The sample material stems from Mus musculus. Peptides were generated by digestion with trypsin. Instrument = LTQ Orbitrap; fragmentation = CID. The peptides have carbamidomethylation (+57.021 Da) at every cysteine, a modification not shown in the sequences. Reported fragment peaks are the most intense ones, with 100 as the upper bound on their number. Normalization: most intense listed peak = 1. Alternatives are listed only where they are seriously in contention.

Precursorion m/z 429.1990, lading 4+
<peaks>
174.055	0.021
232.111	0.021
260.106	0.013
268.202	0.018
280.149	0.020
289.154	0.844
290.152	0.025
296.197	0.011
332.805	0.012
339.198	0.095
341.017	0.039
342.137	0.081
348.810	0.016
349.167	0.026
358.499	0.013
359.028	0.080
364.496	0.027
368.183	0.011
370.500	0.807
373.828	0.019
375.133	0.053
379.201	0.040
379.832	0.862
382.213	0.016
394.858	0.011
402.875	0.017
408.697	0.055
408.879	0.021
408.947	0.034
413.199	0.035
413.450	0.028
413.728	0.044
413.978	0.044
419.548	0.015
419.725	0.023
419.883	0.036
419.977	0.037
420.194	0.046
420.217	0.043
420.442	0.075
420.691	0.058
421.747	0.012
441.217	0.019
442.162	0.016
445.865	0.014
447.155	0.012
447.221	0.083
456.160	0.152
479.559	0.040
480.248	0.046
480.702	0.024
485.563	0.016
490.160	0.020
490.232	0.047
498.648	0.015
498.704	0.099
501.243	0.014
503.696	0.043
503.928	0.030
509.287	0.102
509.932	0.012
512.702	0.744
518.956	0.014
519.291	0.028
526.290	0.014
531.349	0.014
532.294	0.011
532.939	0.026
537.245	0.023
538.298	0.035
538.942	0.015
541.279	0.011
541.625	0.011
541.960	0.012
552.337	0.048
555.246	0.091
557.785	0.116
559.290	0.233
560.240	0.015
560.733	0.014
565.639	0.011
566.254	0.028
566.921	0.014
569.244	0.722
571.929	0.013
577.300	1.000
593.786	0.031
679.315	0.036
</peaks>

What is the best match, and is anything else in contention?
* CVDDHM(ox)HLIPTMTK | confident

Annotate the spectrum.
ion	m/z
y3	379.201
y4	480.248
y5	577.300
y5 2+	289.154
y10 3+	408.879
y11 3+	447.221
y12 3+	485.563
b2	260.106
b3	375.133
b4	490.160
b7 2+	456.160
b8 2+	512.702
b8 3+	342.137
b9 2+	569.244
b9 3+	379.832
b11 3+	445.865
y5-H2O	559.290
y5-H2O 2+	280.149
b7-H2O 2+	447.155
b8-H2O 2+	503.696
b9-H2O 2+	560.240
a2	232.111
prec-CH4SO 4+	413.199
prec 3+	571.929
prec-CH4SO 4+ isotope	413.450